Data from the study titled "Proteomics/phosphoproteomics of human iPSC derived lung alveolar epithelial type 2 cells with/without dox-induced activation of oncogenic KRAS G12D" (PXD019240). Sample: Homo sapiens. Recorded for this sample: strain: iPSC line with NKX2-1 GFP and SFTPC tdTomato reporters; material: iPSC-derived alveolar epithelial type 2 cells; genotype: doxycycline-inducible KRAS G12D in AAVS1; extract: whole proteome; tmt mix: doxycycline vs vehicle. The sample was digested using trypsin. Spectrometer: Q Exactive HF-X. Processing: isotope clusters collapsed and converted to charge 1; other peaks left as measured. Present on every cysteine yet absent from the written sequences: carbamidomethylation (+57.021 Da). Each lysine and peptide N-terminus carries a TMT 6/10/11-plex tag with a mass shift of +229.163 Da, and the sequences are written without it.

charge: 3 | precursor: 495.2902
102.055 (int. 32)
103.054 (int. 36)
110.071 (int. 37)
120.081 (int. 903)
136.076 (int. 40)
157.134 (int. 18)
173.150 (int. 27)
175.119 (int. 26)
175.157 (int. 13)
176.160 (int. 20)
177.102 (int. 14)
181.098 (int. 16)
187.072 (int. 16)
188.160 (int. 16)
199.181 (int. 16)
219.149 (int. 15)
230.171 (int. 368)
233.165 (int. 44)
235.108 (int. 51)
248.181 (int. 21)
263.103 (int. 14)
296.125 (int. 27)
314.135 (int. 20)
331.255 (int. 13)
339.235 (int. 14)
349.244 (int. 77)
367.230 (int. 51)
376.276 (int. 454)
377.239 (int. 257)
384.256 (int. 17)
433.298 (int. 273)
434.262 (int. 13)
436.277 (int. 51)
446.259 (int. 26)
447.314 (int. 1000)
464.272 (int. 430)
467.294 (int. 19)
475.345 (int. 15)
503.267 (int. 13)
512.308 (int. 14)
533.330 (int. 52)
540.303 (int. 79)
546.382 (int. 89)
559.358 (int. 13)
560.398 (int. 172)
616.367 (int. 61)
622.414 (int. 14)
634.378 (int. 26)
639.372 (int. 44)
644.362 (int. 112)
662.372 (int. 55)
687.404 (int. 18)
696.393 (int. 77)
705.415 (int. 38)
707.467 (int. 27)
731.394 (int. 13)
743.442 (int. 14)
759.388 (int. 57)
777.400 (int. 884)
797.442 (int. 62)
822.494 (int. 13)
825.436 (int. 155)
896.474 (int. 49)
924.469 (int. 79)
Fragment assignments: 376.276 (y1+); 447.314 (y2+); 560.398 (y3+); 707.467 (y4+); 822.494 (y5+); 377.239 (b1+); 464.272 (b2+); 662.372 (b4+); 777.400 (b5+); 924.469 (b6+); 446.259 (b2-H2O+); 644.362 (b4-H2O+); 759.388 (b5-H2O+); 349.244 (a1+); 436.277 (a2+); 533.330 (a3+); 634.378 (a4+); 896.474 (a6+); 235.108 (int. DF-CO); 263.103 (int. DF); 296.125 (int. PTD-H2O); 314.135 (int. PTD); 120.081 (imm(F)); 230.171 (cleaved tag)
Peptide call: FSPTDFLAK - confident
PTMs: only the fixed ones; Formula: C65[13C]8H112N12[15N]2O18; Precursor mass error: -0.0 ppm; Bond coverage: 7 of 8; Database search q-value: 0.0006; Residues whose order the peaks leave open: P3-T4